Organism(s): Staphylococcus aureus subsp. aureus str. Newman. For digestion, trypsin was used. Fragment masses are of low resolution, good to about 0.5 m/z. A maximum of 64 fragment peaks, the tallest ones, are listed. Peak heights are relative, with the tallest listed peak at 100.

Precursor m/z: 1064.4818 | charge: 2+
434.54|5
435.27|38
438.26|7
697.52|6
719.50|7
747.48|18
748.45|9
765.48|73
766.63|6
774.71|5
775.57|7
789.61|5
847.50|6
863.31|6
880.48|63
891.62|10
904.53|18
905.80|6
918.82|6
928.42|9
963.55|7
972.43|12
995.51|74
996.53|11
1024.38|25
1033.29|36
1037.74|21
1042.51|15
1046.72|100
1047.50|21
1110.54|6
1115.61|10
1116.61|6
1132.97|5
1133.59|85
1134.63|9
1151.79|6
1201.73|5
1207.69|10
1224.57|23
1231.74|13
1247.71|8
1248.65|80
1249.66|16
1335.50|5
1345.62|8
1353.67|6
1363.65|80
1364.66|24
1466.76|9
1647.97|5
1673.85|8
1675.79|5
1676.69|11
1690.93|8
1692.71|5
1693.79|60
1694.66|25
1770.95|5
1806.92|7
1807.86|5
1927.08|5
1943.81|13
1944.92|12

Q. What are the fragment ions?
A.
- 435.27: y3
- 438.26: b4
- 747.48: a7 or y6-H2O
- 765.48: y6
- 766.63: y6 iso1
- 775.57: b7
- 847.50: b15++
- 880.48: y7
- 904.53: b8
- 972.43: b17++
- 995.51: y8
- 996.53: y8 iso1
- 1110.54: y9
- 1115.61: b10-H2O
- 1133.59: b10
- 1134.63: b10 iso1
- 1224.57: y10
- 1248.65: b11
- 1249.66: b11 iso1
- 1345.62: b12-H2O
- 1353.67: y11
- 1363.65: b12
- 1364.66: b12 iso1
- 1466.76: y12
- 1673.85: y14-NH3
- 1675.79: b15-H2O
- 1676.69: b15-NH3
- 1690.93: y14
- 1693.79: b15
- 1694.66: b15 iso1
- 1806.92: b16
- 1807.86: b16 iso1
- 1943.81: b17
- 1944.92: b17 iso1

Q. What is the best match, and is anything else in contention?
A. AR(+10.01)AESHLENDDDNTDIHR(+10.01)
Confidence: 99%

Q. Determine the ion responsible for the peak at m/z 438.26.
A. mz=438.26; ion=b4; description=the first 4 residues (ARAE), charge 1+

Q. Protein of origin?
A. ATP synthase epsilon chain (atpC, A6QIU6), residues 99 to 116.